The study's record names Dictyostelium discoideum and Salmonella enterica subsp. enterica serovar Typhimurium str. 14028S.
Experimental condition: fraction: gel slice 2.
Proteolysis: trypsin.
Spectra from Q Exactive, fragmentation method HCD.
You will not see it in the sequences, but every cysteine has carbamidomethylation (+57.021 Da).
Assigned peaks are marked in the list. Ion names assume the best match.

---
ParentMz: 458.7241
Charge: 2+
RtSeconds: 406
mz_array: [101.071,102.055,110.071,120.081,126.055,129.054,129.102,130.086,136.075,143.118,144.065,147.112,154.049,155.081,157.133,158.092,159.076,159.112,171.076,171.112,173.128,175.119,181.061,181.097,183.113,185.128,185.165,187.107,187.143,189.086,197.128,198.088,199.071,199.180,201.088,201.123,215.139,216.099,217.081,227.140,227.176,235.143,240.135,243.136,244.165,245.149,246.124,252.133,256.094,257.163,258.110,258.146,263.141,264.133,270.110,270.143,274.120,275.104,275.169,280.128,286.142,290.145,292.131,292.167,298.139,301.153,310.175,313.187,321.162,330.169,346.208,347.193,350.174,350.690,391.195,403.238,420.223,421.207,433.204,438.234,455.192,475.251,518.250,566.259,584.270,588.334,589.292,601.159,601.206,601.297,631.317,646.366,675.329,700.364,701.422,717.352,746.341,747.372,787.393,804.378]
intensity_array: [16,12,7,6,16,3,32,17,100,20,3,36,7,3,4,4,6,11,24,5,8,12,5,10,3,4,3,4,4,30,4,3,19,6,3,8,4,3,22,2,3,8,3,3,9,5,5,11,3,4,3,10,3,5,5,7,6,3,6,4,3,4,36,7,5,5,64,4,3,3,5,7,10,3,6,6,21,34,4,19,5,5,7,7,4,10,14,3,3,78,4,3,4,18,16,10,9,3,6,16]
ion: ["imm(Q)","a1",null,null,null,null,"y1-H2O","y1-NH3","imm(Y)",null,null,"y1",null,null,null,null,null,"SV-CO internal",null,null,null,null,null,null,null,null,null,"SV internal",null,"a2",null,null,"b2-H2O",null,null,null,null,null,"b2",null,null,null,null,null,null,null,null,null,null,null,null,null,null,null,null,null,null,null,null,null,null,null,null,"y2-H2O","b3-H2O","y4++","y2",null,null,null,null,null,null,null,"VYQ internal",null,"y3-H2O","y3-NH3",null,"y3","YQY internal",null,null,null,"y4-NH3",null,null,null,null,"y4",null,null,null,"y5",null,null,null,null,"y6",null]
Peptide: ESVYQYK (near certain, 99%)
Molecular formula: C42H61N9O14; Precursor error: -0.2 ppm; Explained intensity: 54%; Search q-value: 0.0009; Protein: Actin-binding protein F (abpF, Q54ET6); Residues: 712-718; Protein's organism: Dictyostelium discoideum